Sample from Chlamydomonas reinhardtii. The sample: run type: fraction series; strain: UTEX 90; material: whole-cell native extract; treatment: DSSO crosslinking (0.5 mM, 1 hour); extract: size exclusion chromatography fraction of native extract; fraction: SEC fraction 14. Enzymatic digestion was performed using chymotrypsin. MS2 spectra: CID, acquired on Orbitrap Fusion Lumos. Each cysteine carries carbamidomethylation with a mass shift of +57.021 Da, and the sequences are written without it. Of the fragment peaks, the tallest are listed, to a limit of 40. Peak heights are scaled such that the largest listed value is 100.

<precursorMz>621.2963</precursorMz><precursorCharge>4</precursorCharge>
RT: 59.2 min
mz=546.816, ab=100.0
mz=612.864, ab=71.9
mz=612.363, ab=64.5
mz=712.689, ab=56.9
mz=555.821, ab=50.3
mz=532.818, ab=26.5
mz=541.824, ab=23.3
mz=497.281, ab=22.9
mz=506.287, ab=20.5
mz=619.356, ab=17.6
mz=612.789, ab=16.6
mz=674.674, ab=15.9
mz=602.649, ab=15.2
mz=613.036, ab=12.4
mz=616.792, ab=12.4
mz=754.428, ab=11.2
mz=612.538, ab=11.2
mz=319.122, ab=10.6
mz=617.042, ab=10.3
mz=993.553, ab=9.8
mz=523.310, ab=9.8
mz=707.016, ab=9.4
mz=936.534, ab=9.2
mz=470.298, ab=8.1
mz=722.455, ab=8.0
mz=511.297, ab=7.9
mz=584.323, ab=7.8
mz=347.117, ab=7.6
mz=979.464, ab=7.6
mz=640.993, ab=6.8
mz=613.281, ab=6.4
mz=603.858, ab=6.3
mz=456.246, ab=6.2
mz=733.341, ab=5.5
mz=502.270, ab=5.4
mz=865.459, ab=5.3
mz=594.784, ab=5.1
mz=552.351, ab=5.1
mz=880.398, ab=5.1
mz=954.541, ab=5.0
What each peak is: 619.356 -> y5 | 523.310 -> y9^2+ | 506.287 -> y13^3+ | 602.649 -> y15^3+ +CE | 640.993 -> y16^3+ +D | 674.674 -> y17^3+ +T | 712.689 -> y18^3+ +N | 347.117 -> b2 +CW | 319.122 -> a2 | 616.792 -> parent-H2O^4+ | 617.042 -> parent-NH3^4+
Sequences that fit:
  CWNTDCESLRDLQGKPIRAY, good
Mods: only the fixed ones | Chemical formula: C105H164N32O34S2 | Monoisotopic mass: 2481.1529 Da | Share of listed intensity explained: 26% | Bonds covered: 7 of 19 | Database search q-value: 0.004